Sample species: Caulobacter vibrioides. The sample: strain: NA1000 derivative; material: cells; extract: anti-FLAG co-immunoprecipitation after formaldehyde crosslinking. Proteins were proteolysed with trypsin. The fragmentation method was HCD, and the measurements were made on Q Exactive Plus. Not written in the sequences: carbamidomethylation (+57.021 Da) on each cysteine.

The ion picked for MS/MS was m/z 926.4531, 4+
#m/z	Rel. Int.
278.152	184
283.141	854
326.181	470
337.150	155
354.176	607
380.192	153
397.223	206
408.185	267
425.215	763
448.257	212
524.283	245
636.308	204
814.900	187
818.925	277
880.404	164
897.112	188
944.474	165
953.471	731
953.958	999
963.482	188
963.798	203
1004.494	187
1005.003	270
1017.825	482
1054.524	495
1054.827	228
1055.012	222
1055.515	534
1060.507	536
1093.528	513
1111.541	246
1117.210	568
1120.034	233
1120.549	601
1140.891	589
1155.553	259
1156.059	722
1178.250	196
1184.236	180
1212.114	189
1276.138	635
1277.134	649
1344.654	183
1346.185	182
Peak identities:
y2 278.15
b3 283.14
a4 326.18
b4-NH3 337.15
b4 354.18
b5-NH3 408.19
b5 425.22
y4 448.26
b6 524.28
b7-NH3 636.31
y14(2+) 818.93
y17-H2O(2+) 944.47
y17(2+) 953.47
y19(2+) 1054.52
y30(3+) 1060.51
y31(3+) 1093.53
y20-NH3(2+) 1111.54
y32(3+) 1117.21
y20(2+) 1120.03
y33(3+) 1140.89
y21(2+) 1155.55
y22(2+) 1212.11
y24(2+) 1276.14
y25(2+) 1344.65
Candidates, best first: {"GPQAAVEYGAAHGALAMTTPGDTSMVRKEEVEAVMK": "probable"}
Elemental formula: C157H256N44O53S3 | Monoisotopic mass: 3701.7852 Da | Share of listed intensity explained: 59% | Bonds covered: 14 of 35 | Species: Caulobacter vibrioides | Observed mass: 3701.783 Da | Residues the ladder does not order: G1-Q3, E7-A11, G13-A14, P20-D22, T23-E32, A33-V34, M35-K36